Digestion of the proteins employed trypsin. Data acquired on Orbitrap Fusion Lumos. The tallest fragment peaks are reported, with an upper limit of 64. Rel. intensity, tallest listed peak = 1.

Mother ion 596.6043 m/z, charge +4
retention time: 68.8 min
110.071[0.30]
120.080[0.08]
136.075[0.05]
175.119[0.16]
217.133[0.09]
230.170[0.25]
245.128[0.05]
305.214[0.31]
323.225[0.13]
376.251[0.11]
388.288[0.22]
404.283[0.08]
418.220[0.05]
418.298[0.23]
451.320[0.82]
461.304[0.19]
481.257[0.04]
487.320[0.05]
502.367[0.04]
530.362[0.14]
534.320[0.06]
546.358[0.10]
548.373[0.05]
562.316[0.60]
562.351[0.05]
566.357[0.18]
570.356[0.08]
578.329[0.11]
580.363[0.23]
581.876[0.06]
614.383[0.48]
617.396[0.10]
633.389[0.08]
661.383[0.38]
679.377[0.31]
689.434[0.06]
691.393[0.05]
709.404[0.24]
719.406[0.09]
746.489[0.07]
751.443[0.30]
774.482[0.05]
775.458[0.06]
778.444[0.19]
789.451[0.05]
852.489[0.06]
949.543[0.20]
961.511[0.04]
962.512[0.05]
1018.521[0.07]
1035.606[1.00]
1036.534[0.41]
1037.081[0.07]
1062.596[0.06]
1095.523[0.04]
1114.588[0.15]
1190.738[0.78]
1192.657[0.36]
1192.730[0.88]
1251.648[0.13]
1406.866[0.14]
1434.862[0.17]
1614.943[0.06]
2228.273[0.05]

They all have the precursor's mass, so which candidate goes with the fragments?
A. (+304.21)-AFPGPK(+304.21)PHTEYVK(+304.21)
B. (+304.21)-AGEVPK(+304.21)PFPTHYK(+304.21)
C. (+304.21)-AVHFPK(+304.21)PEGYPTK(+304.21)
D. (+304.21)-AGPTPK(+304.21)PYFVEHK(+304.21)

(B)
Number of matched b and y ions: 2 for A, 10 for B, 2 for C and 2 for D.

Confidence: very high, 99%
What each peak is: {"y1": 451.320, "y2": 614.383, "y3": 751.443, "y4": 852.489, "y5": 949.543, "b1": 376.251, "b3": 562.316, "b4": 661.383, "b6": 1190.738, "b8": 1434.862, "b10-H2O": 1614.943, "a3": 534.320, "a4": 633.389, "a8": 1406.866, "internal PK(+304.21)PF": 774.482, "immonium H": 110.071, "immonium F": 120.080, "immonium Y": 136.075, "cleaved tag": 305.214}